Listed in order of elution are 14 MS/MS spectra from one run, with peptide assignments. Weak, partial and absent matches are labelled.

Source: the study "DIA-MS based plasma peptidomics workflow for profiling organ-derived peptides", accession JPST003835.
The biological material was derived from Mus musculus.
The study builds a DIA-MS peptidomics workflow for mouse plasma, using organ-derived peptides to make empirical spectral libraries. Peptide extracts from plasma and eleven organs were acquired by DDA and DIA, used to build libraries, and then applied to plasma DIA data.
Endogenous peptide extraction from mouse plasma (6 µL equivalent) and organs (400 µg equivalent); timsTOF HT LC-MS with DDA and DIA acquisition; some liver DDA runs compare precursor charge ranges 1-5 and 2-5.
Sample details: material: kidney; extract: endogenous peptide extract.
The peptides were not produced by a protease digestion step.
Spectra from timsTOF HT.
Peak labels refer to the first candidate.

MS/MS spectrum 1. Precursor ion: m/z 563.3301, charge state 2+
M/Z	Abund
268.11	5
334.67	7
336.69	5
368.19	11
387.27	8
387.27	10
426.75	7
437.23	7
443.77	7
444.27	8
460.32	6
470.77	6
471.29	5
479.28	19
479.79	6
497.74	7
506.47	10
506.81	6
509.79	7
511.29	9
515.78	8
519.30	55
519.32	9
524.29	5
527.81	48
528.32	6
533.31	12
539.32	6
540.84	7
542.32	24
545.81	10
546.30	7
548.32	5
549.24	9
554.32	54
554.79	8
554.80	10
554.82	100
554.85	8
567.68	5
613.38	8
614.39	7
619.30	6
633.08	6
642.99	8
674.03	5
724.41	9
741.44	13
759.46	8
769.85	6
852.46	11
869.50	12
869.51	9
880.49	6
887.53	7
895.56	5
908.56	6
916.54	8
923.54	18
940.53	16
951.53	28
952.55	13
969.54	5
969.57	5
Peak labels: b4 368.19, y3 387.27, y7++ 443.77, y7++ M+1 444.27, y8-NH3++ 470.77, y8++ 479.28, y9-NH3++ 519.30, y9++ 527.81, prec-H2O++ 554.32, prec-NH3++ 554.82, y5-NH3 613.38, y6-NH3 741.44, y7-NH3 869.50, a9 923.54, y8-NH3 940.53, b9 951.53
Leading candidate: APAQQSRVLR
Conf.: 98%

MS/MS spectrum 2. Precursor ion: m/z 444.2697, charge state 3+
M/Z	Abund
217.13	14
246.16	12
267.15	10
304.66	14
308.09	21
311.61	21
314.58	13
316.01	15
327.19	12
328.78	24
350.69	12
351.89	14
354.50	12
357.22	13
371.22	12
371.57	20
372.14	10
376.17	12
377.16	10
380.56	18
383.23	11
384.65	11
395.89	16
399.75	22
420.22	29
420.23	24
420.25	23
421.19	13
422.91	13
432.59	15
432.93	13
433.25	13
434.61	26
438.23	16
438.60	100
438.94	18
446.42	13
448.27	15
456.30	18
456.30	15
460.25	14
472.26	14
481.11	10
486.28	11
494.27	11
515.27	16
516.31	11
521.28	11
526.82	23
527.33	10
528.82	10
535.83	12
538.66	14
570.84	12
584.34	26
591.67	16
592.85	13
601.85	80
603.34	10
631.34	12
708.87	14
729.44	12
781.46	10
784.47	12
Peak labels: b7-NH3++ 327.19, b8++ 399.75, y3 420.23, prec-NH3+++ 438.60, b9++ 456.30, b11-NH3++ 584.34, b11++ 592.85, y11++ 601.85, b8-NH3 781.46
Leading candidate: KGLRGSAKIWSK
Conf.: 30%

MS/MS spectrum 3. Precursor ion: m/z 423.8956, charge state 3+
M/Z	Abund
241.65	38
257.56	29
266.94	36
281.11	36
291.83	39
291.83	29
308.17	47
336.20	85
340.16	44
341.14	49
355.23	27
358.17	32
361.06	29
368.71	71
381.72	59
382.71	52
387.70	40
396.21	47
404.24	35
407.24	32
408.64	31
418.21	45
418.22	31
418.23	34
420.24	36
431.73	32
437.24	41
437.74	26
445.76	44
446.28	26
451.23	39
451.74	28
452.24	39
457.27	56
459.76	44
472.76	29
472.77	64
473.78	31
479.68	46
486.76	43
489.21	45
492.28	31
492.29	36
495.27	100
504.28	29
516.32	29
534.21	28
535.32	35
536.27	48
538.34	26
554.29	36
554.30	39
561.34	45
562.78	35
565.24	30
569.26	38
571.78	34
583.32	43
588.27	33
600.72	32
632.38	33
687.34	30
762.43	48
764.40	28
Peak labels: y2 281.11, internal-VHA 308.17, internal-VVH 336.20, b3-H2O 340.16, b3-NH3 341.14, b3 358.17, prec-NH3+++ 418.22, b8++ 459.76, b9-NH3++ 486.76, y4 489.21, b9++ 495.27, y10-NH3++ 562.78, b5 583.32, y5 588.27, y6 687.34
Leading candidate: KDNPKVVHAFD
Conf.: 85%

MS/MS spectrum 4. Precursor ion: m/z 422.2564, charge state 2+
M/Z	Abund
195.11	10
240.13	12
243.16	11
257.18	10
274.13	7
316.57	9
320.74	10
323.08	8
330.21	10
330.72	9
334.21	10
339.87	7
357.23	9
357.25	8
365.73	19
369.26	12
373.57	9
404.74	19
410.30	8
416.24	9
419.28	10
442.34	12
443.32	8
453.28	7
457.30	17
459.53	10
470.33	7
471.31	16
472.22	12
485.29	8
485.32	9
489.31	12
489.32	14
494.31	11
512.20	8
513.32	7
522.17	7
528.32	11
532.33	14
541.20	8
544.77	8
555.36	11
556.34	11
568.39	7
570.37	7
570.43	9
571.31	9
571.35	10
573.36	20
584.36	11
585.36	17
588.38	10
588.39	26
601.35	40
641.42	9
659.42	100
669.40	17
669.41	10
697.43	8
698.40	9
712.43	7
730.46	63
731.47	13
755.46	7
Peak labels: y6++ 330.21, y7++ 365.73, y4 489.31, y5-H2O 570.37, y5-NH3 571.35, y5 588.38, y6-H2O 641.42, y6 659.42, y7-H2O 712.43, y7 730.46
Leading candidate: [Acetyl]-AAAVRSVK
Conf.: 90%

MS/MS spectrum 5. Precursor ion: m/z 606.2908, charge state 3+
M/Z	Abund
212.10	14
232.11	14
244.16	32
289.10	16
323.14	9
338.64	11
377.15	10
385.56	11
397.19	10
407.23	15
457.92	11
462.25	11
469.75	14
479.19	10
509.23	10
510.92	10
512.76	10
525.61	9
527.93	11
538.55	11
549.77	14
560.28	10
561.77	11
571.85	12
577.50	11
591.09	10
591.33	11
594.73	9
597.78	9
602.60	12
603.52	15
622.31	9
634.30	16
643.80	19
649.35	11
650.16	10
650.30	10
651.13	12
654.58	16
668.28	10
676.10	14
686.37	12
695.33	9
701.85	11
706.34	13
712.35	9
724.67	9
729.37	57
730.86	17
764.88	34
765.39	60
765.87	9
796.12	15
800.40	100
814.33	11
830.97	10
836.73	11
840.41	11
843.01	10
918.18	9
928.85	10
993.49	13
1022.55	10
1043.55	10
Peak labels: no ion series assigned
Leading candidate: unassigned

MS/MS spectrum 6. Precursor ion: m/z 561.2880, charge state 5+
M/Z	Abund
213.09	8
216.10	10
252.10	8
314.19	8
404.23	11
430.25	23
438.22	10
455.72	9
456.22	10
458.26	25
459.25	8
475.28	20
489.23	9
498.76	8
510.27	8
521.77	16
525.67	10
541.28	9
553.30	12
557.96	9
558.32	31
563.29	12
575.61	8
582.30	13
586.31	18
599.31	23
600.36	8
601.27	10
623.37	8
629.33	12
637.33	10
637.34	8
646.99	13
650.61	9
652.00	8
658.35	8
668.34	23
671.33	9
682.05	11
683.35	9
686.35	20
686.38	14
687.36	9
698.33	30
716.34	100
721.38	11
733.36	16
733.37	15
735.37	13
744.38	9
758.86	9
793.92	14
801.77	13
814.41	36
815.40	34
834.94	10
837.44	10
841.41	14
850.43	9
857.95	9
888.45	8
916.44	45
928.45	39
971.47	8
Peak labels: no ion series assigned
Leading candidate: unknown

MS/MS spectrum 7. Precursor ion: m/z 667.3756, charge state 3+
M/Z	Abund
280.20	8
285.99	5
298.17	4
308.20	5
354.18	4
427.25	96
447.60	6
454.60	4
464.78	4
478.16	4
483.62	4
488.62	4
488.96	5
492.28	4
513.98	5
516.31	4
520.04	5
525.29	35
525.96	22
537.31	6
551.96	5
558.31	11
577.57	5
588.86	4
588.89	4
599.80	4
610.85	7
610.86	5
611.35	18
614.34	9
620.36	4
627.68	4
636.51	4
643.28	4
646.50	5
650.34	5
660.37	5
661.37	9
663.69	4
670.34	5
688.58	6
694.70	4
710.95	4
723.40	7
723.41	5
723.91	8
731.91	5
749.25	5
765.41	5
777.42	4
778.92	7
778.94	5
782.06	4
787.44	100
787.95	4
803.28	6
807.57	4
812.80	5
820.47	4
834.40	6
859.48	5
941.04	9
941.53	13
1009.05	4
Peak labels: b3 298.17, internal-PQQ 354.18, y4 427.25, y5-H2O 537.31, b11++ 610.85, prec-H2O+++ 661.37, b13++ 723.40, b13++ M+1 723.91, b14-NH3++ 778.92, b14++ 787.44, b8-H2O 859.48, b17++ 941.04, y17-NH3++ 941.53
Leading candidate: TPVTGHKRMVIPQQPPLT
Conf.: 85%

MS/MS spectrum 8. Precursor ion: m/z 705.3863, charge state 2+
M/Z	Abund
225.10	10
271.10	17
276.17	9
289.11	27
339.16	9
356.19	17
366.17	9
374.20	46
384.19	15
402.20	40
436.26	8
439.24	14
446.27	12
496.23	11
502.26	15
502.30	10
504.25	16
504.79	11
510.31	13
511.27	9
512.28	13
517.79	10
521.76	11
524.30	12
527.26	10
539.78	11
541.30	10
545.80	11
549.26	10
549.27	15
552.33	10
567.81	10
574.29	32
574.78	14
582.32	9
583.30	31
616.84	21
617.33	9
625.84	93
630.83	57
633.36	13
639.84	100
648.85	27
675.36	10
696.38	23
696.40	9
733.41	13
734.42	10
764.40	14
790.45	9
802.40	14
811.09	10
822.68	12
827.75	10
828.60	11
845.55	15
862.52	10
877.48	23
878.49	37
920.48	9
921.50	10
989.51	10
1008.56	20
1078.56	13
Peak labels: b4-H2O 271.10, internal-FK 276.17, b4 289.11, a5 374.20, b5-H2O 384.19, b5 402.20, y9++ 504.79, b11++ 539.78, b6 549.27, y10-H2O++ 552.33, b12-H2O++ 574.29, b12-NH3++ 574.78, b12++ 583.30, b13-H2O++ 630.83, y12++ 633.36, b13++ 639.84, prec-H2O++ 696.38, y7 733.41, b9 920.48, b10-H2O 989.51, y9 1008.56, b11 1078.56
Leading candidate: GSSGIFKKDSASII
Conf.: 99%

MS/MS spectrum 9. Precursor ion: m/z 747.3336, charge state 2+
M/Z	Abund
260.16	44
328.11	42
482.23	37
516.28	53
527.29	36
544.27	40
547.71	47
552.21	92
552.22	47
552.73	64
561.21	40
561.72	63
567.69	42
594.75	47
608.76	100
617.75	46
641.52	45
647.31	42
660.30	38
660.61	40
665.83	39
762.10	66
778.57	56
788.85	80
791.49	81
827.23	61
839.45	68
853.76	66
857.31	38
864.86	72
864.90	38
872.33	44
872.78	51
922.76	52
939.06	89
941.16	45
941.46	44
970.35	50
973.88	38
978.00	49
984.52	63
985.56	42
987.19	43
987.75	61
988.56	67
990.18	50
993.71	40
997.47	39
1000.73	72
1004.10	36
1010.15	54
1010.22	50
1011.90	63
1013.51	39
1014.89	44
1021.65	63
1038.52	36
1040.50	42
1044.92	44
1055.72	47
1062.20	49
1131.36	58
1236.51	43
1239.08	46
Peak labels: no ion series assigned
Leading candidate: no peptide assigned

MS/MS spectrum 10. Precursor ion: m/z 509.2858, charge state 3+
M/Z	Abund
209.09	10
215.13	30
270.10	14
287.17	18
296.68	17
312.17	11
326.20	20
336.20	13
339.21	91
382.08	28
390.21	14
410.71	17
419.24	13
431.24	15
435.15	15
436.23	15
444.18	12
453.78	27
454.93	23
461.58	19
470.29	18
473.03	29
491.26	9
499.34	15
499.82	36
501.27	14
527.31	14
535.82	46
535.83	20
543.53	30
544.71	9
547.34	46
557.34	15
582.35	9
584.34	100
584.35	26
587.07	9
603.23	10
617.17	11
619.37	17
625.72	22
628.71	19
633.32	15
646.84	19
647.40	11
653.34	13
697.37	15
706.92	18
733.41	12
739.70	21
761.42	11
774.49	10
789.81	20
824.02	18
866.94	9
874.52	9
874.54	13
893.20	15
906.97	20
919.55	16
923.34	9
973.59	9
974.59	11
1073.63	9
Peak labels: y3 419.24, y9-NH3++ 527.31, y9++ 535.82, y4 547.34, y10++ 584.34, y6 761.42, y7 874.52, y8 973.59, y8 M+1 974.59
Leading candidate: AASEPPVLDVKRPF
Conf.: 99%

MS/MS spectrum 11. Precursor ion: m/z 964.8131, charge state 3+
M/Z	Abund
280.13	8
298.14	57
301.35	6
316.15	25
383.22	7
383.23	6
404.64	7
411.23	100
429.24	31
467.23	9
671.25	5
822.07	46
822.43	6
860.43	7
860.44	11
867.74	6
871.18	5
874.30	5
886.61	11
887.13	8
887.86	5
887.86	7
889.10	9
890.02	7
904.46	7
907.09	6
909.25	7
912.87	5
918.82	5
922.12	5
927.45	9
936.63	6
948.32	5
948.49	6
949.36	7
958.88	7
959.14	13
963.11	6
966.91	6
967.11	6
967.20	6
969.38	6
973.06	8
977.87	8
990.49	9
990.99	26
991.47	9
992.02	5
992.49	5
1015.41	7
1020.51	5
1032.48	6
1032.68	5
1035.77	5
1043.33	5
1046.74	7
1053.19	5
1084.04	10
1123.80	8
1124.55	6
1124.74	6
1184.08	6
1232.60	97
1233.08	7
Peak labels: no ion series assigned
Leading candidate: unassigned

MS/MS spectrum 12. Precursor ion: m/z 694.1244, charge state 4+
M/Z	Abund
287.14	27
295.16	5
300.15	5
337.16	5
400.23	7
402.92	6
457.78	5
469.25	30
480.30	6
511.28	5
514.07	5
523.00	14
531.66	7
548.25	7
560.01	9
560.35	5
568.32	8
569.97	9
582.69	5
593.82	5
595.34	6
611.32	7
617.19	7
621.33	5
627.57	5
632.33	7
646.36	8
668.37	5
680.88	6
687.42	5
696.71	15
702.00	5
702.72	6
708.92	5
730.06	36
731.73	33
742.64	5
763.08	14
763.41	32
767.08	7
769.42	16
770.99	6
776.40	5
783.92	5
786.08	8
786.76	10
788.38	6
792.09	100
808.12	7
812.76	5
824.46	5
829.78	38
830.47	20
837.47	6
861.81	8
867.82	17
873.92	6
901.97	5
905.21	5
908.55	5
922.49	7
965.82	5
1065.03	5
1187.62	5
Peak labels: b2 287.14, y2 295.16, b3 400.23, b4-H2O 469.25, y8++ 511.28, b5-H2O 568.32, y10++ 621.33, y19+++ 730.06, y20+++ 763.08, y20+++ M+1 763.41, y21+++ 792.09, y22+++ 829.78, y16++ 922.49, y21++ 1187.62
Leading candidate: [Acetyl]-MLLSVTSRPGISTFGYNKNNKKLY
Conf.: 90%

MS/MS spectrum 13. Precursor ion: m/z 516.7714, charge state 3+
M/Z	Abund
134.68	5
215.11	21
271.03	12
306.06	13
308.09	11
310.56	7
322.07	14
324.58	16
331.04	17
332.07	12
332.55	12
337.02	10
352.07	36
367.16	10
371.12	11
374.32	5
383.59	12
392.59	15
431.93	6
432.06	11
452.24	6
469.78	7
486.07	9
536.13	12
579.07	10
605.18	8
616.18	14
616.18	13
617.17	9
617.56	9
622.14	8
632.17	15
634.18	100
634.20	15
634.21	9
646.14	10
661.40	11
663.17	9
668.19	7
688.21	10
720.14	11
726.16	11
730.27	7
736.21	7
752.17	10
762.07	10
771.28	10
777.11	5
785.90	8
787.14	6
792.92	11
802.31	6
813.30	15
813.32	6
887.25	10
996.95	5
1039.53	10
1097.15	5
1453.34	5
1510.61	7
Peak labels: no ion series assigned
Leading candidate: no peptide assigned

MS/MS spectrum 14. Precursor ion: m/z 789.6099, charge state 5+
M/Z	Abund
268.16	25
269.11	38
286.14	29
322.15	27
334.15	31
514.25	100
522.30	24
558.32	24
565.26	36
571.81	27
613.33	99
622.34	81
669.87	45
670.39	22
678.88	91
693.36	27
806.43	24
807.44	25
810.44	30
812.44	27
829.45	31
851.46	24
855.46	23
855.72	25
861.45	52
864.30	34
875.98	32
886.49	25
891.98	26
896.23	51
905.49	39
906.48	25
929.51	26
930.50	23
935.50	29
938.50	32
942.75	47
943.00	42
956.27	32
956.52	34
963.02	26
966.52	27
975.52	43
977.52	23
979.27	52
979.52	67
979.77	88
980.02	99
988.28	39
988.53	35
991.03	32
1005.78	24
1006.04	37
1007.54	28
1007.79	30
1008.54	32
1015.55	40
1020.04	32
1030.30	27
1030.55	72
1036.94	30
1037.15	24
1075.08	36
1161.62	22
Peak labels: no ion series assigned
Leading candidate: unknown